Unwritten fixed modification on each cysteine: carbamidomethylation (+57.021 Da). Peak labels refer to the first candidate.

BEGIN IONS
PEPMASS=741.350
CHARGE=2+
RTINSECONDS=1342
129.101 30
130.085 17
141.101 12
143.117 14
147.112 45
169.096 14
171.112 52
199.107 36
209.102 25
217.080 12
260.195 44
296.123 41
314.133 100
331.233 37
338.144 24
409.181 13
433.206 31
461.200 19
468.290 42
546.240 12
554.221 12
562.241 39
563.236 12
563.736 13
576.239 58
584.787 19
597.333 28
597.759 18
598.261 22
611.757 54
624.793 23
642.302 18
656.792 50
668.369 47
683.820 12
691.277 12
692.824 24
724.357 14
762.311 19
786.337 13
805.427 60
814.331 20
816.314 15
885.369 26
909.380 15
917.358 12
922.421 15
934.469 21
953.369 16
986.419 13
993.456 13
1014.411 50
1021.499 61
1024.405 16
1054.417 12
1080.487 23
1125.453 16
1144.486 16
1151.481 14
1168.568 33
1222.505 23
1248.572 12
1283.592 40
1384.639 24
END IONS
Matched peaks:
| m/z | ion |
|---|---|
| 129.10 | y1-H2O |
| 130.09 | y1-NH3 |
| 147.11 | y1 |
| 171.11 | a2 |
| 199.11 | b2 |
| 209.10 | internal-HA |
| 217.08 | internal-TD |
| 260.20 | y2 |
| 296.12 | b3-H2O |
| 314.13 | b3 |
| 331.23 | y3 |
| 338.14 | internal-EHA |
| 409.18 | internal-AEHA |
| 433.21 | a4 |
| 461.20 | b4 |
| 468.29 | y4 |
| 576.24 | b10^2 |
| 584.79 | y10^2 |
| 597.33 | y5 |
| 611.76 | b11^2 |
| 642.30 | y11^2 |
| 668.37 | y6 |
| 683.82 | y12-H2O^2 |
| 692.82 | y12^2 |
| 786.34 | a7 |
| 805.43 | y7 |
| 814.33 | b7 |
| 885.37 | b8 |
| 934.47 | y8 |
| 986.42 | a9 |
| 1014.41 | b9 |
| 1021.50 | y9 |
| 1168.57 | y10 |
| 1222.51 | b11 |
| 1283.59 | y11 |
| 1384.64 | y12 |
Proposed peptide: PTDFSEHAEHALK
Est. probability: 0.99
Mods: none
Calculated monoisotopic mass: 1480.6947 Da
Share of listed intensity explained: 72%
Bonds covered: 12 of 12
Protein match: UspA domain protein (Fjoh_1627, A5FJF6)
Location: 7-19
Peptide ends: one end was not made by the enzyme
Order taken from the database: none

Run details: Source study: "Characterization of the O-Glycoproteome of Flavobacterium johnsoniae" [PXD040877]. The sample under study is from Flavobacterium johnsoniae UW101. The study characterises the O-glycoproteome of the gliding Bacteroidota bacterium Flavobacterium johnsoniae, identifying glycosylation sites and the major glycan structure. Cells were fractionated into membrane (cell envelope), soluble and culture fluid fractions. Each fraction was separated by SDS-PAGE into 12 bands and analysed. Conditions of this sample: strain: UW101; material: soluble fraction; extract: SDS-PAGE gel bands, trypsin digest. Proteolysis: trypsin. The spectra were recorded on Orbitrap Fusion Lumos.